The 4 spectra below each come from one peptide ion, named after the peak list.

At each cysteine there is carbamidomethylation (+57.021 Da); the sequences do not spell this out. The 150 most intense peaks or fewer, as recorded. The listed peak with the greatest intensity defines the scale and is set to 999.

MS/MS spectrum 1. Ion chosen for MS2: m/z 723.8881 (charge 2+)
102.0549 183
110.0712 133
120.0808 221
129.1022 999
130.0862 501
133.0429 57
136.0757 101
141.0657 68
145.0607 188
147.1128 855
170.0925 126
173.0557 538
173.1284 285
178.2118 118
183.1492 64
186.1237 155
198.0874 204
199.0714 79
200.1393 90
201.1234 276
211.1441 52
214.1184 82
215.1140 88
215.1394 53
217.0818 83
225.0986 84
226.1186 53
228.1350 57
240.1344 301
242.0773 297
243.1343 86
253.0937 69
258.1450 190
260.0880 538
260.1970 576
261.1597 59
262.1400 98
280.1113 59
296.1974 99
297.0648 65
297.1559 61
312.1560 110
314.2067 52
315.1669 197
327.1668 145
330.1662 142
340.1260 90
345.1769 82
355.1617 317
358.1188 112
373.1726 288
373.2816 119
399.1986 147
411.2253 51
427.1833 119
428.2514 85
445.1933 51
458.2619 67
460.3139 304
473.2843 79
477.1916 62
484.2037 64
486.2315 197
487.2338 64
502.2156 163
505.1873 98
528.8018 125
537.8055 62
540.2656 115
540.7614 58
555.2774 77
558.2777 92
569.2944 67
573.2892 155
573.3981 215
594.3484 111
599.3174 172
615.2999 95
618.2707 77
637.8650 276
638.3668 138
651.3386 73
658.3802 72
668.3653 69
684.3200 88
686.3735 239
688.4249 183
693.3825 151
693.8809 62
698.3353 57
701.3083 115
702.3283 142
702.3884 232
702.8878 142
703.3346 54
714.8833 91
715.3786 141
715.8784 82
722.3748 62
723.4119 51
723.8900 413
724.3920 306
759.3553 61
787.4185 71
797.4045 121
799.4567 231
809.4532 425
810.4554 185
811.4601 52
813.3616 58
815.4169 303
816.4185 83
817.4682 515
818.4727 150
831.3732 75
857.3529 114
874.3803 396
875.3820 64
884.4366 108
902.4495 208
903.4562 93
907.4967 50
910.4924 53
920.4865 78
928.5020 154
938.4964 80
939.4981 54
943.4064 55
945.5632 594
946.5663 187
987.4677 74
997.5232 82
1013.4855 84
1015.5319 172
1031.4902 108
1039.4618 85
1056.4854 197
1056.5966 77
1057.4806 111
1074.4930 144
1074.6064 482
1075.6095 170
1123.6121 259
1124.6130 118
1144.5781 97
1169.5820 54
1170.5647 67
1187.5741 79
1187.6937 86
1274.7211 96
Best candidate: (ac)-ESLEKEDISLIK selected as M+1 (90%)
Theoretical neutral mass: 1444.7661 Da
Intensity explained: 38%
Order not fixed by the main ion series: none
Marked peaks: {"147.1128": "y1", "260.1970": "y2", "373.2816": "y3", "460.3139": "y4", "573.3981": "y5", "688.4249": "y6", "817.4682": "y7", "945.5632": "y8", "473.2843": "y8^2", "1074.6064": "y9", "537.8055": "y9^2", "1187.6937": "y10", "594.3484": "y10^2", "1274.7211": "y11", "637.8650": "y11^2", "129.1022": "y1-H2O", "130.0862": "y1-NH3", "799.4567": "y7-H2O", "1056.5966": "y9-H2O", "528.8018": "y9-H2O^2", "714.8833": "prec-NH3^2", "296.1974": "ISL-H2O internal", "312.1560": "SLE-H2O internal", "314.2067": "ISL internal", "330.1662": "SLE internal", "355.1617": "KED-H2O internal", "373.1726": "KED internal", "445.1933": "EDIS internal", "458.2619": "SLEK internal", "502.2156": "EKED internal", "102.0549": "immonium E", "638.3668": "y11^2 isotope", "715.3786": "prec-NH3^2 isotope", "715.8784": "prec-NH3^2 2nd isotope", "818.4727": "y7 isotope", "946.5663": "y8 isotope", "1075.6095": "y9 isotope"}

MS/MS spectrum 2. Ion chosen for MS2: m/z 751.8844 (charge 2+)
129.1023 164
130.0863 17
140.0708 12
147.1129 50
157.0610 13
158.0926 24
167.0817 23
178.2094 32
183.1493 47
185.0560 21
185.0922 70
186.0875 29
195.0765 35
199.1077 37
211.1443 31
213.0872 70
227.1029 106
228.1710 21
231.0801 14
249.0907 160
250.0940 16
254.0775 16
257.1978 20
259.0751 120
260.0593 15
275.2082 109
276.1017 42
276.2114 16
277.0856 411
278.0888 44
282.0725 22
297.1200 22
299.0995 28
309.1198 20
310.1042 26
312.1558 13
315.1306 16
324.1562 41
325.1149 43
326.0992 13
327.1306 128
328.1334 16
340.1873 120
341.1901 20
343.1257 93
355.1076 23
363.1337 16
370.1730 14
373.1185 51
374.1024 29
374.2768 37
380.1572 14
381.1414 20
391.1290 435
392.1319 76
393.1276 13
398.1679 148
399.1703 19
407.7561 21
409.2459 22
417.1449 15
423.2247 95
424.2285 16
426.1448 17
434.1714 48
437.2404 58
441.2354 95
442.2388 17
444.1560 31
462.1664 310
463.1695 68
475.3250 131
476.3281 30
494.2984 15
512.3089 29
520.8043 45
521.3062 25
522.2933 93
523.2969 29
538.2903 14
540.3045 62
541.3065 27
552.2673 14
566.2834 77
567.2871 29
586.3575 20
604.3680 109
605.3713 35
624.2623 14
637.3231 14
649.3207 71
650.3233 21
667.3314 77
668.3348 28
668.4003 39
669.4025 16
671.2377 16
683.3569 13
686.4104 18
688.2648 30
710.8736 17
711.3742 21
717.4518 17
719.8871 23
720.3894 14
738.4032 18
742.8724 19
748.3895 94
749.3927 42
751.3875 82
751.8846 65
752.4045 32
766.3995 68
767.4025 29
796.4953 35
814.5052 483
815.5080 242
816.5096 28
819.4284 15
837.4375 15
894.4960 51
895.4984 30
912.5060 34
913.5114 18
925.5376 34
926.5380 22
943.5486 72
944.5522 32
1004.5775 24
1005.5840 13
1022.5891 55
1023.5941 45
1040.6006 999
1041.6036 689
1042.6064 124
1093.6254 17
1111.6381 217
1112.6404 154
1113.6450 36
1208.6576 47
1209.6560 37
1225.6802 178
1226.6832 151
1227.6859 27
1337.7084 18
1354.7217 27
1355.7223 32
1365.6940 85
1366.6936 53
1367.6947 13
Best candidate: M(ox)ENAPEPIETVKK selected as M+1 (99%)
Theoretical neutral mass: 1500.7494 Da
Intensity explained: 82%
Order not fixed by the main ion series: none
Marked peaks: {"147.1129": "y1", "275.2082": "y2", "374.2768": "y3", "475.3250": "y4", "604.3680": "y5", "717.4518": "y6", "814.5052": "y7", "407.7561": "y7^2", "943.5486": "y8", "1040.6006": "y9", "520.8043": "y9^2", "1111.6381": "y10", "1225.6802": "y11", "1354.7217": "y12", "277.0856": "b2", "391.1290": "b3", "462.1664": "b4", "688.2648": "b6", "129.1023": "y1-H2O", "130.0863": "y1-NH3", "257.1978": "y2-H2O", "586.3575": "y5-H2O", "796.4953": "y7-H2O", "925.5376": "y8-H2O", "1022.5891": "y9-H2O", "1093.6254": "y10-H2O", "1208.6576": "y11-NH3", "1337.7084": "y12-NH3", "213.0872": "b2-CH4SO", "259.0751": "b2-H2O", "327.1306": "b3-CH4SO", "373.1185": "b3-H2O", "374.1024": "b3-NH3", "398.1679": "b4-CH4SO", "444.1560": "b4-H2O", "624.2623": "b6-CH4SO", "671.2377": "b6-NH3", "249.0907": "a2", "363.1337": "a3", "434.1714": "a4", "742.8724": "prec-NH3^2", "751.3875": "prec^2", "158.0926": "NA-CO internal", "183.1493": "PI-CO internal", "186.0875": "NA internal", "199.1077": "PE-CO internal", "211.1443": "PI internal", "227.1029": "PE internal", "228.1710": "VK internal", "297.1200": "ENA-H2O internal", "315.1306": "ENA internal", "324.1562": "PEP internal", "340.1873": "EPI internal", "437.2404": "PEPI internal", "441.2354": "PIET internal", "540.3045": "PIETV internal", "566.2834": "PEPIE internal", "667.3314": "PEPIET internal", "668.4003": "PIETVK internal", "250.0940": "a2 isotope", "276.2114": "y2 isotope", "278.0888": "b2 isotope", "328.1334": "b3-CH4SO isotope", "341.1901": "EPI internal isotope", "392.1319": "b3 isotope", "399.1703": "b4-CH4SO isotope", "442.2388": "PIET internal isotope", "463.1695": "b4 isotope", "476.3281": "y4 isotope", "521.3062": "y9^2 isotope", "541.3065": "PIETV internal isotope", "567.2871": "PEPIE internal isotope", "605.3713": "y5 isotope", "668.3348": "PEPIET internal isotope", "669.4025": "PIETVK internal isotope", "751.8846": "prec^2 isotope", "815.5080": "y7 isotope", "816.5096": "y7 2nd isotope", "926.5380": "y8-H2O isotope", "944.5522": "y8 isotope", "1023.5941": "y9-H2O isotope", "1041.6036": "y9 isotope", "1042.6064": "y9 2nd isotope", "1112.6404": "y10 isotope", "1113.6450": "y10 2nd isotope", "1209.6560": "y11-NH3 isotope", "1226.6832": "y11 isotope", "1227.6859": "y11 2nd isotope", "1355.7223": "y12 isotope"}

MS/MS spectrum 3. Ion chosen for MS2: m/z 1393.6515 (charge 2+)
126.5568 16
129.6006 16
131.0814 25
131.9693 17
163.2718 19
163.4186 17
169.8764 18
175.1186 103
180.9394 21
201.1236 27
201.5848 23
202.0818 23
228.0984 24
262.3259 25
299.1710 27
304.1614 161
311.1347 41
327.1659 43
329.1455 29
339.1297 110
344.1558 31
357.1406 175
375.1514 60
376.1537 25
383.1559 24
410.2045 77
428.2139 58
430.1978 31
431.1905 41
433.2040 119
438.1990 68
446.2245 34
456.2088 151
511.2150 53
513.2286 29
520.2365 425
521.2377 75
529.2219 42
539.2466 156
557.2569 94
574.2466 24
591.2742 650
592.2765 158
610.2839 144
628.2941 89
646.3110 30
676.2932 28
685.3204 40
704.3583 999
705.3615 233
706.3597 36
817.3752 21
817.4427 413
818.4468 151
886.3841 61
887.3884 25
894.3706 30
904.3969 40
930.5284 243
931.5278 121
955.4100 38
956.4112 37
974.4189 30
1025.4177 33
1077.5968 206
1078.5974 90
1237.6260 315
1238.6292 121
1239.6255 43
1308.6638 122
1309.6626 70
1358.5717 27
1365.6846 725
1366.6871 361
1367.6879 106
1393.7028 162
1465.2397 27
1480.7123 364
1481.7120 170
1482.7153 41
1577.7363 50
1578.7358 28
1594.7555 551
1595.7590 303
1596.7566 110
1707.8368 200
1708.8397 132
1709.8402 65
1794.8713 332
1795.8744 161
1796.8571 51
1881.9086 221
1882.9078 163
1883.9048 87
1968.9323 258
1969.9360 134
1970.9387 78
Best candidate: ESGTVTAGNSSSLNDGACFLILASEER selected as M+1 (99%)
Theoretical neutral mass: 2784.2872 Da
Intensity explained: 83%
Order not fixed by the main ion series: E1-T4, V5-A7, G8-N9
Marked peaks: {"175.1186": "y1", "304.1614": "y2", "433.2040": "y3", "520.2365": "y4", "591.2742": "y5", "704.3583": "y6", "817.4427": "y7", "930.5284": "y8", "1077.5968": "y9", "1237.6260": "y10", "1308.6638": "y11", "1365.6846": "y12", "1480.7123": "y13", "1594.7555": "y14", "1707.8368": "y15", "1794.8713": "y16", "1881.9086": "y17", "375.1514": "b4", "646.3110": "b7", "817.3752": "b9", "904.3969": "b10", "574.2466": "y5-NH3", "1577.7363": "y14-NH3", "357.1406": "b4-H2O", "456.2088": "b5-H2O", "557.2569": "b6-H2O", "628.2941": "b7-H2O", "685.3204": "b8-H2O", "886.3841": "b10-H2O", "201.1236": "TV internal", "202.0818": "NS internal", "344.1558": "TAGN internal", "430.1978": "SLND internal", "376.1537": "b4 isotope", "521.2377": "y4 isotope", "592.2765": "y5 isotope", "705.3615": "y6 isotope", "706.3597": "y6 2nd isotope", "818.4468": "y7 isotope", "887.3884": "b10-H2O isotope", "931.5278": "y8 isotope", "1078.5974": "y9 isotope", "1238.6292": "y10 isotope", "1239.6255": "y10 2nd isotope", "1309.6626": "y11 isotope", "1366.6871": "y12 isotope", "1367.6879": "y12 2nd isotope", "1481.7120": "y13 isotope", "1482.7153": "y13 2nd isotope", "1578.7358": "y14-NH3 isotope", "1595.7590": "y14 isotope", "1596.7566": "y14 2nd isotope", "1708.8397": "y15 isotope", "1709.8402": "y15 2nd isotope", "1795.8744": "y16 isotope", "1796.8571": "y16 2nd isotope", "1882.9078": "y17 isotope", "1883.9048": "y17 2nd isotope"}

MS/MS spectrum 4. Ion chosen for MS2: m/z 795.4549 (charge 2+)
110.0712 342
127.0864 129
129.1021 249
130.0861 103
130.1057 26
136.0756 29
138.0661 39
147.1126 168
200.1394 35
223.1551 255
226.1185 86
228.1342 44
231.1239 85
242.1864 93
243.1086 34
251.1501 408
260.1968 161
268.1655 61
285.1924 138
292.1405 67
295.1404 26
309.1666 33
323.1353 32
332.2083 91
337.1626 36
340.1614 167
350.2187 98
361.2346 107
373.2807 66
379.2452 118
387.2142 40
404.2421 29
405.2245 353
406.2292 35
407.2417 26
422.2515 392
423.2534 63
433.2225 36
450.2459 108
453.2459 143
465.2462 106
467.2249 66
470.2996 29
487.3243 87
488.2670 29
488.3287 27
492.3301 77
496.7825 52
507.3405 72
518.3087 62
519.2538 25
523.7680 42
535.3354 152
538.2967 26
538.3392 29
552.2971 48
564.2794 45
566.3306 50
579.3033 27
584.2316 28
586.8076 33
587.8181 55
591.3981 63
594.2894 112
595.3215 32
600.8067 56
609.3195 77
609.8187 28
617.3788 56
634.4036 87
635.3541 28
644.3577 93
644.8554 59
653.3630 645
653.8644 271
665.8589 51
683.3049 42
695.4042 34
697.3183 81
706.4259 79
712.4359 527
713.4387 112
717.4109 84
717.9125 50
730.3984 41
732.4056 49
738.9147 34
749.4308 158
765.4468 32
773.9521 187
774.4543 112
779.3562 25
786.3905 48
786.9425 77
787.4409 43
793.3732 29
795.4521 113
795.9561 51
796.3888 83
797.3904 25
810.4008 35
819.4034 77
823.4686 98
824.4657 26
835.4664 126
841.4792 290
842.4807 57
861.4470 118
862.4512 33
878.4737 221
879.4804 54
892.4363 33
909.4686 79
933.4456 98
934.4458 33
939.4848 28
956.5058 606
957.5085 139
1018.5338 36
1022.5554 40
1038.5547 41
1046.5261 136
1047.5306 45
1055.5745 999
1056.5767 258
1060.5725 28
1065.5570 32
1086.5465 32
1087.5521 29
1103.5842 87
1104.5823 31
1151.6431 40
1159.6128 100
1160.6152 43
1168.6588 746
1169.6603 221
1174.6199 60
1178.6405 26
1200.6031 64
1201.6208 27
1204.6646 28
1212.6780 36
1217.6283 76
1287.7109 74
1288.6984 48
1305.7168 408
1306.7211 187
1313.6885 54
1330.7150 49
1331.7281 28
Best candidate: (ac)-LKHLVDEPQNLIK selected as M+1 (99%)
Theoretical neutral mass: 1587.8984 Da
Intensity explained: 57%
Order not fixed by the main ion series: P8-Q9
Marked peaks: {"147.1126": "y1", "260.1968": "y2", "373.2807": "y3", "487.3243": "y4", "712.4359": "y6", "841.4792": "y7", "956.5058": "y8", "1055.5745": "y9", "1168.6588": "y10", "1305.7168": "y11", "653.3630": "y11^2", "717.4109": "y12^2", "129.1021": "y1-H2O", "130.0861": "y1-NH3", "242.1864": "y2-H2O", "470.2996": "y4-NH3", "695.4042": "y6-NH3", "823.4686": "y7-H2O", "939.4848": "y8-NH3", "1038.5547": "y9-NH3", "1287.7109": "y11-H2O", "1288.6984": "y11-NH3", "644.3577": "y11-H2O^2", "200.1394": "NL-CO internal", "223.1551": "HL-CO internal", "226.1185": "PQ internal", "228.1342": "NL internal", "243.1086": "QN internal", "251.1501": "HL internal", "340.1614": "PQN internal", "350.2187": "HLV internal", "379.2452": "KHL internal", "453.2459": "PQNL internal", "465.2462": "HLVD internal", "566.3306": "PQNLI internal", "110.0712": "immonium H", "130.1057": "y1-H2O isotope", "488.3287": "y4 isotope", "644.8554": "y11-H2O^2 isotope", "653.8644": "y11^2 isotope", "713.4387": "y6 isotope", "717.9125": "y12^2 isotope", "824.4657": "y7-H2O isotope", "842.4807": "y7 isotope", "957.5085": "y8 isotope", "1056.5767": "y9 isotope", "1169.6603": "y10 isotope", "1306.7211": "y11 isotope"}

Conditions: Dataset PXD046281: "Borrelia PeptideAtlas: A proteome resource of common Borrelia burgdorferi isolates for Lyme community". The sample analysed here came from Borreliella burgdorferi. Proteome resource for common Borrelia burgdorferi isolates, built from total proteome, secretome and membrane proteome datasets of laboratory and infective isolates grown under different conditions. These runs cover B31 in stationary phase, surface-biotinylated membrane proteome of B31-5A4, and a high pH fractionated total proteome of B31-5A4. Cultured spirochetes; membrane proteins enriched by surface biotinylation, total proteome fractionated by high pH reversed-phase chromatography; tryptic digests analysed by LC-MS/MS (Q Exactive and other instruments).